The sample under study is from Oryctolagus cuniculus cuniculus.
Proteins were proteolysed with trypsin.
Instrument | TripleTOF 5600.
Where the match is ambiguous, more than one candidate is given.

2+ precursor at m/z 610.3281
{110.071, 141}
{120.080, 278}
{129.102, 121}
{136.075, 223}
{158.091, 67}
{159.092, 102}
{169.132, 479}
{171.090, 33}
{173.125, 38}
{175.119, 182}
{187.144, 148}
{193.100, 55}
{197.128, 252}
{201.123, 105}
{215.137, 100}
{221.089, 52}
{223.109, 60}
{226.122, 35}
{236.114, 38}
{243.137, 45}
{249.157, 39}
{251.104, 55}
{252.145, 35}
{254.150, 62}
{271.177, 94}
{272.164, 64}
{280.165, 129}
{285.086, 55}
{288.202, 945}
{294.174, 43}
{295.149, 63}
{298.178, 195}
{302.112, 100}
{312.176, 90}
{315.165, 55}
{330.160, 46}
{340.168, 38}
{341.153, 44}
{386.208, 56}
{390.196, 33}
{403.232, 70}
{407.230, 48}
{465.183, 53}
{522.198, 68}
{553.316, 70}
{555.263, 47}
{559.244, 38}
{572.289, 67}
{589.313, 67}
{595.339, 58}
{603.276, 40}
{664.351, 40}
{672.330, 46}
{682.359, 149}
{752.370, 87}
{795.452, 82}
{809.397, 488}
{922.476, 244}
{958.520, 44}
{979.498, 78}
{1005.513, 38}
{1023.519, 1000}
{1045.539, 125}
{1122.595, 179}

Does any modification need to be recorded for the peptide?
No, nothing to report.

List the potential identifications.
PVTLGYWDIR
Conf.: 99%

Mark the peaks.
* 136.075 = imm(Y)
* 158.091 = y1-17
* 159.092 = imm(W)
* 169.132 = a2
* 175.119 = y1
* 197.128 = b2
* 201.123 = internal VT
* 271.177 = y2-17
* 280.165 = b3-18
* 288.202 = y2
* 298.178 = b3
* 302.112 = internal WD
* 386.208 = y3-17
* 403.232 = y3
* 522.198 = internal GYWD
* 572.289 = y4-17
* 589.313 = y4
* 752.370 = y5
* 809.397 = y6
* 922.476 = y7
* 1005.513 = y8-18
* 1023.519 = y8
* 1045.539 = b9
* 1122.595 = y9
Looks chimeric with: DNKNSLISYLEQIHR (3+, m/z 610.65): y2 312.176, b5 559.244, b6 672.330, y5 682.359, y6 795.452